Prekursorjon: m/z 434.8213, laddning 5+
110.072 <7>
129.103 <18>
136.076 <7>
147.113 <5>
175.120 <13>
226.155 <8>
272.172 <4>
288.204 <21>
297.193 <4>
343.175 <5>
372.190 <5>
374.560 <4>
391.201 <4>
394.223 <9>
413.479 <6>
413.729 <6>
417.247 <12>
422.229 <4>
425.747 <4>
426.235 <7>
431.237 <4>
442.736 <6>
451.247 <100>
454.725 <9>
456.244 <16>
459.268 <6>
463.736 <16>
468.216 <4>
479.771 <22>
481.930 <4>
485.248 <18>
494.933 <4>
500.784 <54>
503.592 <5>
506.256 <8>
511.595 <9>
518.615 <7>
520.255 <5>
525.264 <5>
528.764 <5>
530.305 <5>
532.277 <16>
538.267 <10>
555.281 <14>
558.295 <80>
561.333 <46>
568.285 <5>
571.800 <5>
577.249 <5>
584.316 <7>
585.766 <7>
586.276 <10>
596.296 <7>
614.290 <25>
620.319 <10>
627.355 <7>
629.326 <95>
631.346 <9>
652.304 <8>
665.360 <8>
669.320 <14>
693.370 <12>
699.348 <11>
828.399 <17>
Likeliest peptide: KPAEEKNEEDVNRVDELR, near certain
Chemical formula: C89H148N28O35
Monoisotopic mass: 2169.0662 Da
Bonds covered: 14 of 17
From protein: 26S proteasome regulatory subunit 4 homolog (BN1205_085800, B9Q1S5)
Position in protein: 87-104
Species: Toxoplasma gondii
Order not fixed by the main ion series: K1-P2, K6-E8
Assignments: 175.12 = y1, 226.16 = b2, 288.20 = y2, 297.19 = b3, 372.19 = internal EKN, 394.22 = y6++, 417.25 = y3, 426.24 = b4, 442.74 = y7-NH3++, 451.25 = y7++, 454.73 = b8-H2O++, 463.74 = b8++, 485.25 = internal DVNR, 500.78 = y8++, 532.28 = y4, 555.28 = b5, 558.30 = y9++, 577.25 = b10-NH3++, 585.77 = b10++, 631.35 = y5, 665.36 = b6-H2O, 669.32 = internal PAEEKN

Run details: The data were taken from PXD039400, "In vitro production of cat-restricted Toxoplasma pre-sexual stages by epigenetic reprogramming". The study's record names Homo sapiens and Toxoplasma gondii RH. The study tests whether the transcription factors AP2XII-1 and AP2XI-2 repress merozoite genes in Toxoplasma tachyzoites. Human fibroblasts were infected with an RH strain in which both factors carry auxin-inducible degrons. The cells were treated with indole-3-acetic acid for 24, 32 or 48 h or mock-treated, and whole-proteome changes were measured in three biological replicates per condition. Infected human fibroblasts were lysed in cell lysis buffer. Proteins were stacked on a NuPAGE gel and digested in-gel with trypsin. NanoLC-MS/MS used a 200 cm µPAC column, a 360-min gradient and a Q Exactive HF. Recorded for this sample: strain: RH AP2XII-1 mAID / AP2XI-2 mAID; material: infected human foreskin fibroblast cells; genotype: AP2XII-1 and AP2XI-2 conditional double knockdown (auxin-inducible degron); treatment: indole-3-acetic acid (AP2 depletion); time: 48 h; medium: DMEM with 10% fetal bovine serum. Digestion of the proteins employed trypsin. Run on Q Exactive HF.